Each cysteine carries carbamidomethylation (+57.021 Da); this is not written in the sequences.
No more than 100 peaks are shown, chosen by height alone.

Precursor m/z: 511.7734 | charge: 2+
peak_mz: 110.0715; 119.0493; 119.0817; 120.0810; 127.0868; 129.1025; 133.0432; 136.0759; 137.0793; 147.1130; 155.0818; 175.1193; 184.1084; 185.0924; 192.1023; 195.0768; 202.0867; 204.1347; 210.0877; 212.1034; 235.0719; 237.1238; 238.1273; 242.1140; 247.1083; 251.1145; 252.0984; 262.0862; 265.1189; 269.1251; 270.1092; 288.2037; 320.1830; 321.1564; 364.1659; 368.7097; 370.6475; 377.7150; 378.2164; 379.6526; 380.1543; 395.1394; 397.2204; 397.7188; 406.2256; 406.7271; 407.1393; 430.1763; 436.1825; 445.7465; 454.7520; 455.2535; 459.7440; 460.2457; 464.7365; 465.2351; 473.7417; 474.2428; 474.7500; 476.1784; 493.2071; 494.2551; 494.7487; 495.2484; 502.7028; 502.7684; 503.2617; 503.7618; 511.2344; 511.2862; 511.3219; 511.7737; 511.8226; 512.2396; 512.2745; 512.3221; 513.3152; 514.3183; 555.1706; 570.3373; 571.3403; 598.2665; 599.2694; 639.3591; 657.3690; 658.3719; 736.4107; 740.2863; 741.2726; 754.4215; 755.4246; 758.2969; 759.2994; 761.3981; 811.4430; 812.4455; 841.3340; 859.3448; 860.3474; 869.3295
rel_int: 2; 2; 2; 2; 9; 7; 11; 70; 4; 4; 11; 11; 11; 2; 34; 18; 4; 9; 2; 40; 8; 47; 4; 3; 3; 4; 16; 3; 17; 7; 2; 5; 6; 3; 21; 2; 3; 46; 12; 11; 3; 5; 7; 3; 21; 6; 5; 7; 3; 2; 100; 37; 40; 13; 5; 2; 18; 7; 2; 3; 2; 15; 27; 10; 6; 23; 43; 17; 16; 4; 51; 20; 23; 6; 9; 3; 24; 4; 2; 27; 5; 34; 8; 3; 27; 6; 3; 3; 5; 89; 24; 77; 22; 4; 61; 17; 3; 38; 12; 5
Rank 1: NPGPSGPQLR
Reliability: 99%
Not ruled out: none in contention
Modifications: none
Elemental formula: C43H71N15O14
Calculated mass: 1021.5305 Da
Mass error: +1.7 ppm
Explained intensity: 49%
Bonds covered: 7 of 9
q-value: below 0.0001
Source protein: Syntaxin-12 (Stx12, G3H204)
Observed mass: 1021.532 Da
Residues whose order the peaks leave open: G6-Q8
Marked peaks:
  127.0868 internal PG-CO
  155.0818 internal PG
  175.1193 y1
  184.1084 a2
  185.0924 internal PS
  195.0768 b2-NH3
  212.1034 b2
  242.1140 internal GPS
  251.1145 b3-H2O
  252.0984 b3-NH3
  269.1251 b3
  288.2037 y2
  320.1830 y6-H2O++
  368.7097 y7-H2O++
  377.7150 y7++
  378.2164 y7++ M+1
  397.2204 y8-H2O++
  397.7188 y8-H2O++ M+1
  406.2256 y8++
  406.7271 y8++ M+1
  436.1825 b5-NH3
  445.7465 y9-H2O++
  454.7520 y9++
  455.2535 y9++ M+1
  493.2071 b6-NH3
  502.7684 parent-H2O++
  503.2617 parent-NH3++
  503.7618 parent-NH3++ M+1
  511.7737 parent++
  512.2745 parent++ M+1
  570.3373 y5
  571.3403 y5 M+1
  639.3591 y6-H2O
  657.3690 y6
  658.3719 y6 M+1
  736.4107 y7-H2O
  754.4215 y7
  755.4246 y7 M+1
  811.4430 y8
  812.4455 y8 M+1
Probably co-isolated: YTCSFCGK (2+), giving y1 147.1130, y2 204.1347, b2 265.1189, y3 364.1659, y4 511.2344, y5 598.2665, y6 758.2969, y7 859.3448

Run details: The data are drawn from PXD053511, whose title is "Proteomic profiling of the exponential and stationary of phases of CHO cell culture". Source species: Cricetulus griseus. Digestion protease: trypsin. Fragmentation was carried out by HCD, with Orbitrap Eclipse as the instrument.